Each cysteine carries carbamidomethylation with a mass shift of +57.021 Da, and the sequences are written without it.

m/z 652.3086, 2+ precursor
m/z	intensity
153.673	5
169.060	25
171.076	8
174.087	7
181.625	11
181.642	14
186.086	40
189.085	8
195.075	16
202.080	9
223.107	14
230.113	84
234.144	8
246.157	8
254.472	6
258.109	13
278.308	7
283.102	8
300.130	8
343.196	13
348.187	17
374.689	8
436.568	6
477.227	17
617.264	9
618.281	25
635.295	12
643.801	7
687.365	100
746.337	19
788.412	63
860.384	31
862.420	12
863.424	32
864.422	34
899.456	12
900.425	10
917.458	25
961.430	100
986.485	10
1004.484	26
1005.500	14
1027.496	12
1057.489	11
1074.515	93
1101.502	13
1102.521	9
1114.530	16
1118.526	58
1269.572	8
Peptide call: GQNSETPIENSK (99%)
Elemental formula: C52H86N16O23
Error: -1.9 ppm
Protein's organism: Saccharomyces cerevisiae
Residues whose order the peaks leave open: G1-Q2, P7-I8, S11-K12
Assignments:
153.673	5	?
169.060	25	b2-NH3
171.076	8	?
174.087	7	int. NS-CO
181.625	11	?
181.642	14	?
186.086	40	b2
189.085	8	?
195.075	16	?
202.080	9	int. NS
223.107	14	?
230.113	84	?
234.144	8	y2
246.157	8	?
254.472	6	?
258.109	13	?
278.308	7	?
283.102	8	b3-NH3
300.130	8	b3
343.196	13	?
348.187	17	y3
374.689	8	?
436.568	6	?
477.227	17	y4
617.264	9	?
618.281	25	?
635.295	12	?
643.801	7	parent-NH3++
687.365	100	y6
746.337	19	?
788.412	63	y7
860.384	31	?
862.420	12	?
863.424	32	?
864.422	34	?
899.456	12	y8-H2O
900.425	10	y8-NH3
917.458	25	y8
961.430	100	?
986.485	10	y9-H2O
1004.484	26	y9
1005.500	14	?
1027.496	12	?
1057.489	11	?
1074.515	93	?
1101.502	13	y10-NH3
1102.521	9	?
1114.530	16	?
1118.526	58	y10
1269.572	8	?
Likely also present: TQITNQENEAR, charge 2, m/z 652.31; its peaks: 230.113 = b2; 246.157 = y2; 343.196 = b3; 618.281 = y5; 746.337 = y6; 860.384 = y7; 961.430 = y8; 1074.515 = y9

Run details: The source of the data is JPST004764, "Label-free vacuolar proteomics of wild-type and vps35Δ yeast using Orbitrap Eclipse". Source species: Saccharomyces cerevisiae. The sample: strain: BY4741; material: isolated vacuoles; genotype: vps35 deletion; time: stationary phase. Protease used: trypsin. Instrument = Orbitrap Eclipse; fragmentation = HCD.